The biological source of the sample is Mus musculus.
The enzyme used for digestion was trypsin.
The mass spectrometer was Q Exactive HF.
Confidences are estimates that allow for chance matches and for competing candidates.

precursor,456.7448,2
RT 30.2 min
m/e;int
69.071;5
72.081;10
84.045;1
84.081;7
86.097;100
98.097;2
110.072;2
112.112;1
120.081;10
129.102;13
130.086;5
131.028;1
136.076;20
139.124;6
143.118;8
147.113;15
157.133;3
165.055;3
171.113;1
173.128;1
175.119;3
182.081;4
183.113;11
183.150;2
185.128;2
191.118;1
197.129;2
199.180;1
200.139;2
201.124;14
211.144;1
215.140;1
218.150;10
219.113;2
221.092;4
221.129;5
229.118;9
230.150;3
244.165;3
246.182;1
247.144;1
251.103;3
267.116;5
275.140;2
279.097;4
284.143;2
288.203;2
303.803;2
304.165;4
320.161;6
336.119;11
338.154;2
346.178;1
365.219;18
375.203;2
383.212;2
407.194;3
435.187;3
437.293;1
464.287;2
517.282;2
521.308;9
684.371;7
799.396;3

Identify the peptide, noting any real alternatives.
IDYGVFAK
P(correct): 0.99

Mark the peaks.
m/z 86.10: Imm-L/I
m/z 136.08: Imm-Y
m/z 365.22: y3
m/z 147.11: y1
m/z 201.12: a2
m/z 129.10: y1-H2O
m/z 336.12: internal DYG
m/z 72.08: Imm-V
m/z 218.15: y2
m/z 120.08: Imm-F
m/z 521.31: y5
m/z 229.12: b2
m/z 684.37: y6
m/z 84.08: Imm-K-NH3
m/z 320.16: internal YGV
m/z 130.09: y1-NH3
m/z 279.10: internal DY
m/z 304.17: internal GVF
m/z 221.09: internal YG
m/z 799.40: y7
m/z 435.19: internal DYGV
m/z 251.10: internal DY-CO
m/z 464.29: y4
m/z 375.20: internal GVFA
m/z 200.14: y2-H2O
m/z 219.11: internal FA
m/z 247.14: internal VF
m/z 191.12: internal FA-CO

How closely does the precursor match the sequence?
Calculation gives m/z 456.7449, hence an error of -0.2 ppm.

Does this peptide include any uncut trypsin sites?
No site was missed.